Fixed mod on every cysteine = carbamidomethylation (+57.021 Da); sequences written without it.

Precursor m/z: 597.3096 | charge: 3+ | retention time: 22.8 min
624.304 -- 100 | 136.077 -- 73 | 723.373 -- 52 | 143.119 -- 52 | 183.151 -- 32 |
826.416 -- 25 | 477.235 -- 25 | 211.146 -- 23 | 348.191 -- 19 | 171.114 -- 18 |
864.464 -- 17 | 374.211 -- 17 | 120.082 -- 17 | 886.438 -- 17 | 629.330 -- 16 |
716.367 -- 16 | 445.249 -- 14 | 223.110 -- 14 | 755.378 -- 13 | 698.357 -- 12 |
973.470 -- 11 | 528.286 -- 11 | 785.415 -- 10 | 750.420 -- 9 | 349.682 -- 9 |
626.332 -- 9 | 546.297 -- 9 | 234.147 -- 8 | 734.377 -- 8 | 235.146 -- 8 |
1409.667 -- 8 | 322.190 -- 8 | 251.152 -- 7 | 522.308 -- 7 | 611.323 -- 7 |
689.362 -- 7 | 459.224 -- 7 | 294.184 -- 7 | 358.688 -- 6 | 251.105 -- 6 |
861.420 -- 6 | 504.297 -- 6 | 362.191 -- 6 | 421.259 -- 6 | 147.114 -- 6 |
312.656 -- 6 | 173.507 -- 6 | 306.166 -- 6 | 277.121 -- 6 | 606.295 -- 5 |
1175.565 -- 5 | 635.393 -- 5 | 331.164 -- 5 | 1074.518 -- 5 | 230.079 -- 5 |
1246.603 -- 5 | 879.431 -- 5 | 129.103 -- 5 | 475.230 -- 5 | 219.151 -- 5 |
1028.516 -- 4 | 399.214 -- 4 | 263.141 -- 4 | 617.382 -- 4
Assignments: 624.30 -> y5, 136.08 -> imm Y, 723.37 -> y6, 143.12 -> a2, 183.15 -> internal PI-CO, 477.24 -> y4, 211.15 -> internal PI, 348.19 -> y3, 171.11 -> b2, 374.21 -> internal PIY, 120.08 -> imm F, 886.44 -> y7, 445.25 -> internal PIYA, 223.11 -> internal SY-CO, 973.47 -> y8, 546.30 -> internal PIYAT, 234.15 -> y2, 235.15 -> internal YV-CO, 1409.67 -> y12, 459.22 -> y4-H2O, 251.11 -> internal SY, 362.19 -> y6^2, 147.11 -> y1, 312.66 -> y5^2, 277.12 -> internal FE, 606.30 -> y5-H2O, 1175.57 -> y10, 331.16 -> y3-NH3, 1074.52 -> y9, 1246.60 -> y11, 129.10 -> y1-H2O, 263.14 -> internal YV
What it could be:
#1 AVPIYATTSYVFENSK | almost certain
PTMs: none
Formula: C83H124N18O26
Calculated monoisotopic mass: 1788.8934 Da
Matched intensity: 68%
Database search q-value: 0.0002
Protein: Homocysteine/cysteine synthase (MET17, P06106)
Residues: 26-41
Taxon: Saccharomyces cerevisiae

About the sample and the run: Biological source: Saccharomyces cerevisiae. Sample conditions: method: nano C18 LC, Orbitrap Fusion DDA, label-free. Protease for the digest: trypsin. The method of fragmentation was HCD.